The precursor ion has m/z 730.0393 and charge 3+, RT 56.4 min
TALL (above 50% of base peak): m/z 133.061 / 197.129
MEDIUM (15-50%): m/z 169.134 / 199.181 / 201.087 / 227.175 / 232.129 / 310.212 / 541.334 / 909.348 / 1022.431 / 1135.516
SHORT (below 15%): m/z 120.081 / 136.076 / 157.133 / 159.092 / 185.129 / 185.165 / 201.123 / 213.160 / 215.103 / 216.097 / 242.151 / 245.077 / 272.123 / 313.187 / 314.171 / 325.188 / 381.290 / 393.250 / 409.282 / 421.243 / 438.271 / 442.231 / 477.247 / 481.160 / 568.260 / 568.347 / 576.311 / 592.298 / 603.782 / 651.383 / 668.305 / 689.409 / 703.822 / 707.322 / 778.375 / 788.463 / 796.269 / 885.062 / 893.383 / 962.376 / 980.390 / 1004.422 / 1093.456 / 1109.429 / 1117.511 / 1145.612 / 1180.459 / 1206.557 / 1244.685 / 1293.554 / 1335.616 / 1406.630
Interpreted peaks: 133.061 is y(1) +N | 232.129 is y(2) +V | 541.334 is y(5) +PVI | 227.175 is b(2) +LI | 592.298 is b(5) +SDY | 707.322 is b(6) +D | 893.383 is b(8) +AD | 1022.431 is b(9) +E | 1135.516 is b(10) +L | 1206.557 is b(11) +A | 1406.630 is b(13) +EA | 215.103 is y(2)-NH3 | 1004.422 is b(9)-H2O | 1117.511 is b(10)-H2O | 199.181 is a(2) | 157.133 is internal LA-CO | 169.134 is internal PV-CO | 185.129 is internal LA | 185.165 is internal VI-CO | 197.129 is internal PV | 201.087 is internal AE | 201.123 is internal IS | 213.160 is internal VI | 242.151 is internal LQ | 245.077 is internal DE | 272.123 is internal AEA | 310.212 is internal PVI | 313.187 is internal ALQ | 314.171 is internal ELA | 325.188 is internal QPV | 409.282 is internal PVIV | 438.271 is internal LQPV | 442.231 is internal EALQ | 481.160 is internal SDYD | 136.076 is immonium Y
Candidate sequences: {"LISDYDADELAEALQPVIVN": "near certain"}
Chemical formula: C97H154N22O35; Calculated mass: 2187.0947 Da; Mass error: +0.6 ppm; Matched intensity: 72%; Cleavages seen: 11 of 19; Species: Saccharomyces cerevisiae; Precursor neutral mass: 2187.096 Da; Residues the ladder does not order: S3-Y5, A7-D8, E12-A13, L14-Q15, P16-I18

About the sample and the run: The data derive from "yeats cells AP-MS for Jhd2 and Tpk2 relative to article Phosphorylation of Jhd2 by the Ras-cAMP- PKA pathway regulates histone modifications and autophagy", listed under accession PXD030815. Derived from Saccharomyces cerevisiae. The proteins underwent trypsin digestion. Setup: Q Exactive HF, HCD.